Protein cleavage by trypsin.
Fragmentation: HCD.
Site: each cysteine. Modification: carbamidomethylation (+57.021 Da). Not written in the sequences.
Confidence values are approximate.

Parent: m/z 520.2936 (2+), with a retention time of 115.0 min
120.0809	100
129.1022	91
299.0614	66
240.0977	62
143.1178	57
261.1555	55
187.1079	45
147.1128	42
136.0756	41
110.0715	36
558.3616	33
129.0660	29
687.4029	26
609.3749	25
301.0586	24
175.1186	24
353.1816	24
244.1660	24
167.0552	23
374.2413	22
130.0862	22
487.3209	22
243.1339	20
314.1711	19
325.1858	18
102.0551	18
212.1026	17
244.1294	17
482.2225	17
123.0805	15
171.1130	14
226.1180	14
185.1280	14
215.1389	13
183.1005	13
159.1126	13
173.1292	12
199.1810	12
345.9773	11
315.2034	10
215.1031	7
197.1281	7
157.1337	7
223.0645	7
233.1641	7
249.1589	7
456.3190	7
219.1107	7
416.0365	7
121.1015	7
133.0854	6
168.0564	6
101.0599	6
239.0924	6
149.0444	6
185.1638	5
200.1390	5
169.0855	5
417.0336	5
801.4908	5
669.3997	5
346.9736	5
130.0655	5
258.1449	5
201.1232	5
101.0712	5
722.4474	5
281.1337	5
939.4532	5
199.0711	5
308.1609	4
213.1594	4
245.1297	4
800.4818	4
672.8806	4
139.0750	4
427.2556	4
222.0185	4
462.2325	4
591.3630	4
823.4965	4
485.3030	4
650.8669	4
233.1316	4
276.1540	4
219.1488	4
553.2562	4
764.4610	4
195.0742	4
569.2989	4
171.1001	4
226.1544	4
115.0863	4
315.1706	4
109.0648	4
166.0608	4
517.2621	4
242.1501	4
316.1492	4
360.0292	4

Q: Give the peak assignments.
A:
- y1, 147.1128
- y2, 261.1555
- y3, 374.2413
- y4, 487.3209
- y4++, 244.1660
- y5, 558.3616
- y6, 687.4029
- y7, 800.4818
- b2, 240.0977
- b3, 353.1816
- b4, 482.2225
- b5, 553.2562
- y1-H2O, 129.1022
- y1-NH3, 130.0862
- y2-NH3, 244.1294
- y6-H2O, 669.3997
- a2, 212.1026
- a3, 325.1858
- internal LEA, 314.1711
- internal LEAL, 427.2556
- imm(Q), 101.0712
- imm(E), 102.0551

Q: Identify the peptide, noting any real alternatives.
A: [Gln->pyro-Glu]-QQLEALLNK (0.99)